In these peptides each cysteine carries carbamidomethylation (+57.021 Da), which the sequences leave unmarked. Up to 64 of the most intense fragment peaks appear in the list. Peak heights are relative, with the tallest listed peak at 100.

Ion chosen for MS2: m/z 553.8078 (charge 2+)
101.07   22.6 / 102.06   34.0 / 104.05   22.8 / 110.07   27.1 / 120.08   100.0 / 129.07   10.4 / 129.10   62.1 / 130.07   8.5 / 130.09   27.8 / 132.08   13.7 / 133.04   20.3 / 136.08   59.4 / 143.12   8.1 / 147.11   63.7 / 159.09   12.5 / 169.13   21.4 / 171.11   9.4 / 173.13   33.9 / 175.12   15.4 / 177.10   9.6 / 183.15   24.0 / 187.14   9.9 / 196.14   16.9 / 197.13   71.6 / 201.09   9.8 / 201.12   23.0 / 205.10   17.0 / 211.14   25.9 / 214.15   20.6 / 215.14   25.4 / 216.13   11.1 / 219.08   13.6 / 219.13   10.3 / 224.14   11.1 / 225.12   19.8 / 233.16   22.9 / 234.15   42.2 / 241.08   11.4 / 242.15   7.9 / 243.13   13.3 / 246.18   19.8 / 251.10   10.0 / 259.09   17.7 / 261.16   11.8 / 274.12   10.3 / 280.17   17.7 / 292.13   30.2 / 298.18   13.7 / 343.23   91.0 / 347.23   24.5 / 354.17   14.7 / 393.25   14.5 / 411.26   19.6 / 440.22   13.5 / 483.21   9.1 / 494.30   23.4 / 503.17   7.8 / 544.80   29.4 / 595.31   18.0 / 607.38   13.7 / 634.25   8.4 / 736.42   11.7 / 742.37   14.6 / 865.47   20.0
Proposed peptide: QLEELFLSK - 99%
Elemental formula: C51H83N11O16
Explained intensity: 40%
Protein match: Large subunit GTPase 1 (LSG1, P53145)
Protein positions: 312-320
Peaks accounted for: [(147.11, "y1"), (234.15, "y2"), (347.23, "y3"), (494.30, "y4"), (607.38, "y5"), (736.42, "y6"), (865.47, "y7"), (242.15, "b2"), (129.10, "y1-H2O"), (130.09, "y1-NH3"), (216.13, "y2-H2O"), (224.14, "b2-H2O"), (225.12, "b2-NH3"), (354.17, "b3-NH3"), (483.21, "b4-NH3"), (595.31, "b5-H2O"), (101.07, "a1"), (214.15, "a2"), (544.80, "parent-H2O^2+"), (102.06, "imm E"), (120.08, "imm F")]

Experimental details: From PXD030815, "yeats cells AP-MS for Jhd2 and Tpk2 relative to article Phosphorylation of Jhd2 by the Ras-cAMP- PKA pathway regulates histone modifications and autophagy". Origin (species): Saccharomyces cerevisiae. Recorded for this sample: material: affinity-purified protein complexes from cell lysate; medium: YPD rich medium; time: grown to OD600 1.0; extract: anti-FLAG or IgG bead affinity purification, on-bead trypsin digest. Enzyme used for proteolysis: trypsin. These are HCD spectra acquired on Q Exactive HF.